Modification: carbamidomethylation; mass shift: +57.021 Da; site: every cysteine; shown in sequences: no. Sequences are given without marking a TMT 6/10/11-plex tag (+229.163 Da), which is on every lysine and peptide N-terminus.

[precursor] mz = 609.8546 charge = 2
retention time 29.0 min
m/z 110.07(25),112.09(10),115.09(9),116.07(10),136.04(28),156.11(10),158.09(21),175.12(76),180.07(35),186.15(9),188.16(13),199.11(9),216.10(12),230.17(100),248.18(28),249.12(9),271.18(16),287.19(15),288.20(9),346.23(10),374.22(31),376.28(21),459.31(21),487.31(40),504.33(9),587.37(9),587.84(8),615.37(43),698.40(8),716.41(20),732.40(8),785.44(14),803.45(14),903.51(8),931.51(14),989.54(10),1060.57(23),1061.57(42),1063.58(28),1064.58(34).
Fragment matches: y(1) at 175.12 | y(2) at 288.20 | y(6) at 732.40 | b(1) at 287.19 | b(2) at 374.22 | b(3) at 487.31 | b(4) at 615.37 | b(5) at 716.41 | b(6) at 803.45 | b(7) at 931.51 | y(1)-NH3 at 158.09 | y(2)-NH3 at 271.18 | b(5)-H2O at 698.40 | b(6)-H2O at 785.44 | a(2) at 346.23 | a(3) at 459.31 | a(4) at 587.37 | a(7) at 903.51 | internal SQ at 216.10 | immonium R-NH3 at 112.09 | whole tag at 230.17
Hits:
- GSIQTSQLR (99%)
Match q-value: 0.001
Organism: Plasmodium falciparum

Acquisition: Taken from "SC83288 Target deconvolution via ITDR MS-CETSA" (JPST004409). The material is from Plasmodium falciparum. Target deconvolution of the antimalarial compound SC83288 in live Plasmodium falciparum using isothermal dose-response mass spectrometry cellular thermal shift assay (ITDR-MS-CETSA). Cells were treated with a 10-point drug concentration range plus DMSO, heated at one of four temperatures (37, 50, 55, 60 °C), and the dose series was multiplexed by TMT labelling and split into 20 high-pH fractions per temperature. Live parasite cells treated with SC83288 dose series or DMSO, heat challenged, soluble proteins digested, TMT labelled (DMSO TMT131, highest dose TMT126), pooled, high-pH reversed-phase fractionated into 20 fractions, analysed on Q Exactive. Proteolysis was carried out with trypsin. Measured on Q Exactive (HCD).